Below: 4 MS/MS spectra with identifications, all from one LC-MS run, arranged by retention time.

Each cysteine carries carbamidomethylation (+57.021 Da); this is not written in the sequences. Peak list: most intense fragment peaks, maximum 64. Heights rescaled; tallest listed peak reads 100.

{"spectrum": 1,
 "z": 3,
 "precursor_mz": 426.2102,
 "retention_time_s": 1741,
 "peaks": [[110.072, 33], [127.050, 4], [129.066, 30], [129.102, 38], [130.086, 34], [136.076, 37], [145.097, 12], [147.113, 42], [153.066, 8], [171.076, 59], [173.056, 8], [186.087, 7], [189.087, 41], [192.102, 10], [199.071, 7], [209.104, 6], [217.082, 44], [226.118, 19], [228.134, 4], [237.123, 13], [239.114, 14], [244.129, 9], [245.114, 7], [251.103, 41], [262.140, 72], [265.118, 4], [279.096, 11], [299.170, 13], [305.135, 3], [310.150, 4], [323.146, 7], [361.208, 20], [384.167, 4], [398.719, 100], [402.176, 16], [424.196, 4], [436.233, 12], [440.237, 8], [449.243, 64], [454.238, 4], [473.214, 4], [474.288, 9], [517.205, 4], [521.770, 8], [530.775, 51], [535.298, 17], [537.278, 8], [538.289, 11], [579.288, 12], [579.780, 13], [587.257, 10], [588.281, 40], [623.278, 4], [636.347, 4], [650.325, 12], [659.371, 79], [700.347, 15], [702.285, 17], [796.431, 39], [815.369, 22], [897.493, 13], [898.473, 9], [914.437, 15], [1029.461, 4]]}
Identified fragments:
ion	m/z
y7^2+	398.719
y6	659.371
y2	262.140
y8^2+	449.243
y9^2+	530.775
b2	217.082
y1	147.113
int DY-28	251.103
a2	189.087
y7	796.431
y1-18	129.102
immonium Y	136.076
y1-17	130.086
immonium H	110.072
y3	361.208
int YTH	402.176
int TH	239.114
y10-17^2+	579.780
int YT-28	237.123
int ANL	299.170
int HANL	436.233
y10-18^2+	579.288
int DY	279.096
y2-18	244.129
y4	474.288
y8-18^2+	440.237
y9-18^2+	521.770
int AN	186.087
b2-18	199.071
y2-17	245.114
int HAN	323.146
int HA	209.104
int DYTH	517.205
int THA	310.150
int YTH-18	384.167
int YT	265.118
int THAN	424.196
int YTHA	473.214
int NL	228.134
ID: TDYTHANLVDK
Chance of being right: 0.99
Mods: none
Molecular formula: C55H85N15O20
Bonds covered: 8 of 10

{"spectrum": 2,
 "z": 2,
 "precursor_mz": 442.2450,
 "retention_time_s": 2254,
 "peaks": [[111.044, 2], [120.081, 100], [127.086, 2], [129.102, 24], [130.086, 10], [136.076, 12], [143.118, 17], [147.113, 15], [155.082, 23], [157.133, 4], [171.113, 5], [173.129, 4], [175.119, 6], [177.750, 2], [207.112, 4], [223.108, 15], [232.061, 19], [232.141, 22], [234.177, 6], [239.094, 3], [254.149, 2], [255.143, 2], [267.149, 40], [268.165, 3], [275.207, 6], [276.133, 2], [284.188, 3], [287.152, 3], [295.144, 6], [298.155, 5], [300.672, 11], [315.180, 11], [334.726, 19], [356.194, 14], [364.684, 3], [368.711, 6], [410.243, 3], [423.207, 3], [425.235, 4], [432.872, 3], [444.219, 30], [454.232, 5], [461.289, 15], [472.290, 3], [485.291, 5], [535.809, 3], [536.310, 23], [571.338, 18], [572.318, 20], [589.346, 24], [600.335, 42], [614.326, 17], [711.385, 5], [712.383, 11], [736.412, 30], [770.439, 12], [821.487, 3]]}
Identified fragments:
ion	m/z
immonium F	120.081
a2	267.149
y5	736.412
y4	589.346
y1-18	129.102
y4-17	572.318
y4-18	571.338
y1	147.113
y3	461.289
y1-17	130.086
y2	275.207
y5^2+	368.711
b2	295.144
b3	423.207
ID: FFQWKK
Chance of being right: 0.98
Mods: none
Molecular formula: C46H62N10O8
Bonds covered: 5 of 5

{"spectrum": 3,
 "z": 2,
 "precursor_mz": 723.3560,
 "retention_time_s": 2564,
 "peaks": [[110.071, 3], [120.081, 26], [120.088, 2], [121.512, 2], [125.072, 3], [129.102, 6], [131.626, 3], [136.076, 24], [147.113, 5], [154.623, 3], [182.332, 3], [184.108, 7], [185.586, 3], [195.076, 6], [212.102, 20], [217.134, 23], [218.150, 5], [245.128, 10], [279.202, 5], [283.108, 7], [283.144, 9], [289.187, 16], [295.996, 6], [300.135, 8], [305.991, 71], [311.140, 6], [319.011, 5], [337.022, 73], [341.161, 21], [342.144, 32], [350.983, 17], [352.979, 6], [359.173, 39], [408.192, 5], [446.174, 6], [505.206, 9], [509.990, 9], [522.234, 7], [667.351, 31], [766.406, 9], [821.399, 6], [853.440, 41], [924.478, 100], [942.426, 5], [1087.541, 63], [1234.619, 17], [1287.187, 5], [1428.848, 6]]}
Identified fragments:
ion	m/z
y9	924.478
y10	1087.541
y8	853.440
b3	359.173
b3-17	342.144
immonium F	120.081
immonium Y	136.076
int PF-28	217.134
b3-18	341.161
b2	212.102
y11	1234.619
y3	289.187
int PF	245.128
int FY-28	283.144
y7	766.406
b4-17	505.206
b4	522.234
a2	184.108
b2-17	195.076
y1-18	129.102
int FY	311.140
y1	147.113
y2	218.150
int PFY	408.192
ID: NPFYASVSQYAAK
Chance of being right: 0.99
Mods: none
Molecular formula: C67H96N16O20
Bonds covered: 8 of 12

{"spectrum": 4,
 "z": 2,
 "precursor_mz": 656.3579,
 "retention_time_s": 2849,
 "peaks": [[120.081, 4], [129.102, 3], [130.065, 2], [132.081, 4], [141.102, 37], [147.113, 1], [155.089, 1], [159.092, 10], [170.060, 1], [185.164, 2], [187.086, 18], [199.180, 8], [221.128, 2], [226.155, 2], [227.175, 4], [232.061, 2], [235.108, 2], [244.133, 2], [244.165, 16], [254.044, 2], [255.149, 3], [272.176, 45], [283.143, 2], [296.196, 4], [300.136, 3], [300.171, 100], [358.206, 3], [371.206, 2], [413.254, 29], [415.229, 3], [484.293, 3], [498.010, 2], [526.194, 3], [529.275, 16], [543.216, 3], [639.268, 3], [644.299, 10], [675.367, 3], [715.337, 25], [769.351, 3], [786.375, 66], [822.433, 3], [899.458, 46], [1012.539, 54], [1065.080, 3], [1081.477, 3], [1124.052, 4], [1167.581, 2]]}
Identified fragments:
ion	m/z
b2	300.171
y8	786.375
y10	1012.539
y9	899.458
a2	272.176
b3	413.254
y7	715.337
y5	529.275
y2	244.165
y6	644.299
immonium W	159.092
int LI-28	199.180
int LI	227.175
y1-18	129.102
y4	415.229
y8-17	769.351
int WLIA	484.293
y3	358.206
y2-18	226.155
y1	147.113
ID: LWLIAADNGNPK
Chance of being right: 0.98
Mods: none
Molecular formula: C60H94N16O17
Bonds covered: 10 of 11

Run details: Organism of origin: Homo sapiens. The digesting enzyme was trypsin. How were the ions fragmented? By HCD.